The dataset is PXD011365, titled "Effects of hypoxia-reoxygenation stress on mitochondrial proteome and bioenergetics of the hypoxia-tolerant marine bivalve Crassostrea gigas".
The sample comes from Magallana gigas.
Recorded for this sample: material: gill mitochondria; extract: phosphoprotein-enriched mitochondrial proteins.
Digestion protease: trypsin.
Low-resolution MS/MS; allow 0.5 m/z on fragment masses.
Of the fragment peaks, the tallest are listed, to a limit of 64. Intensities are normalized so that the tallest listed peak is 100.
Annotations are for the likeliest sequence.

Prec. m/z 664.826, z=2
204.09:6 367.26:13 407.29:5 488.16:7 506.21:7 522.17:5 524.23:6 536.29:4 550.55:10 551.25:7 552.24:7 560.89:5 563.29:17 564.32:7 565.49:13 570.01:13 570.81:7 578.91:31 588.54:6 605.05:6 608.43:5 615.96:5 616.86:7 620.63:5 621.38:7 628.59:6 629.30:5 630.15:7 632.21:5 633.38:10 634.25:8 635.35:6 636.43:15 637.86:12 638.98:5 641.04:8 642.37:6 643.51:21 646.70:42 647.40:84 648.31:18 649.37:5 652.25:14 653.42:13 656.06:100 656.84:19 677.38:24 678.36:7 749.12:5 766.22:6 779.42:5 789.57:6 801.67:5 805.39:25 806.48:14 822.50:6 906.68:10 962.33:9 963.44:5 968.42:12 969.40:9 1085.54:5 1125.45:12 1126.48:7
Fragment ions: 204.09 is y2; 367.26 is y3; 563.29 is y5; 677.38 is y6; 805.39 is y7; 968.42 is y8; 578.91 is y10^2; 629.30 is y11^2; 524.23 is b5; 652.25 is b6; 766.22 is b7; 962.33 is b9; 1125.45 is b10; 506.21 is b5-H2O; 656.06 is precursor-H2O^2; 564.32 is y5 iso1; 678.36 is y6 iso1; 806.48 is y7 iso1; 963.44 is b9 iso1; 969.40 is y8 iso1; 1126.48 is b10 iso1
Sequence: ATSTYQNPVYGK [0.99]
Mods: none
Molecular formula: C59H89N15O20
Monoisotopic mass: 1327.6408 Da
Share of listed intensity explained: 43%
Bond coverage: 8 of 11
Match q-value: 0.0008
Residues whose order the peaks leave open: S3-T4, P8-V9, G11-K12